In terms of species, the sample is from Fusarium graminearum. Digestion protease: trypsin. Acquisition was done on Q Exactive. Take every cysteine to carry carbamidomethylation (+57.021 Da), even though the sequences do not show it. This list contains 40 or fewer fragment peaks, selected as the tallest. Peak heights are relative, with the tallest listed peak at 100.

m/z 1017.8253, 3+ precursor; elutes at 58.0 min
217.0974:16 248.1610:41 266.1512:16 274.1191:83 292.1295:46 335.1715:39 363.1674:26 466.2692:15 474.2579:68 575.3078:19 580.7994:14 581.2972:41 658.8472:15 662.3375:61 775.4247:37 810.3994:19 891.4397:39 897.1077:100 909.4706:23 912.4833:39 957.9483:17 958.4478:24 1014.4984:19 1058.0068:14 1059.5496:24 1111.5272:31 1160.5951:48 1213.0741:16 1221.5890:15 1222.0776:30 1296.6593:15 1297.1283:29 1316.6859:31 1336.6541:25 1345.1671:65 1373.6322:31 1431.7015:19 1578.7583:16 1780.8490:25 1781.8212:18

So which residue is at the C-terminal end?
K, lysine.

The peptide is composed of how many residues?
29 residues in total.

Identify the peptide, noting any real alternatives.
FSGAPPASIDQTVSDFDGVTFHISTPETK [99%]

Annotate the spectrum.
y(2) at 248.1610; y(4) at 474.2579; y(5) at 575.3078; y(6) at 662.3375; y(7) at 775.4247; y(8) at 912.4833; y(9) at 1059.5496; y(10) at 1160.5951; y(10)++ at 580.7994; y(12) at 1316.6859; y(12)++ at 658.8472; y(13) at 1431.7015; y(16) at 1780.8490; y(25)++ at 1345.1671; b(3) at 292.1295; b(4) at 363.1674; y(25)-NH3++ at 1336.6541; b(2)-H2O at 217.0974; b(3)-H2O at 274.1191; a(4) at 335.1715; internal APP at 266.1512; internal PPASI at 466.2692; internal PPASID at 581.2972

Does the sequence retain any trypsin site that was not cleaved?
No.

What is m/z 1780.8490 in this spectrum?
Ion: y(16). m/z: 1780.8490. Corresponds to the last 16 residues (SDFDGVTFHISTPETK), charge 1+.

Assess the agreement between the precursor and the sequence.
Compared with the calculated m/z (1017.8242), the error amounts to +1.0 ppm.